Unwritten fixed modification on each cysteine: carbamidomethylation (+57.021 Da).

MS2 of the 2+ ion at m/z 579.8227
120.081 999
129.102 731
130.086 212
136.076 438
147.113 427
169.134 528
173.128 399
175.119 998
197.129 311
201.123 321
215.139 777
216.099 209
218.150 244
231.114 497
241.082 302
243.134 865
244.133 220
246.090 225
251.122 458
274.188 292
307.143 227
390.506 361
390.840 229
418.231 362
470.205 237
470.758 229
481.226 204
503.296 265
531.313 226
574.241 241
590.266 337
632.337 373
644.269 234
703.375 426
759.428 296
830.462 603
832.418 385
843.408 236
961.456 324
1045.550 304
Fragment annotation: 147.113: y(1), 218.150: y(2), 418.231: y(4), 531.313: y(5), 759.428: y(7), 830.462: y(8), 1045.550: y(10), 201.123: b(2), 129.102: y(1)-H2O, 130.086: y(1)-NH3, 470.758: y(9)-H2O++, 173.128: a(2)
Rank 1: ISQADLLAEAK
Reliability: firm
Mods: none | Monoisotopic mass: 1157.6292 Da | Precursor error: +1.4 ppm | Intensity explained: 28% | Cleavages seen: 8 of 10 | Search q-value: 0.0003 | From protein: 5-methyltetrahydropteroyltriglutamate--homocysteine S-methyltransferase (MET6, A0ABP0AKT7) | Location: 30-40 | Residues whose order the peaks leave open: D5-L6, A8-E9

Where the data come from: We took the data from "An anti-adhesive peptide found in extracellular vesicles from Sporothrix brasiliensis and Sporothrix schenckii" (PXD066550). This sample is of Sporothrix sp. origin. Extracellular vesicles were isolated from two sporotrichosis agents, Sporothrix brasiliensis and Sporothrix schenckii, grown on solid medium, and their protein cargo was characterised by label-free proteomics to find shared and species-specific components. Three biological replicates per species were run, mostly in technical duplicate. Digestion: trypsin. Tandem mass spectra were obtained on Orbitrap Exploris 480 by means of HCD fragmentation.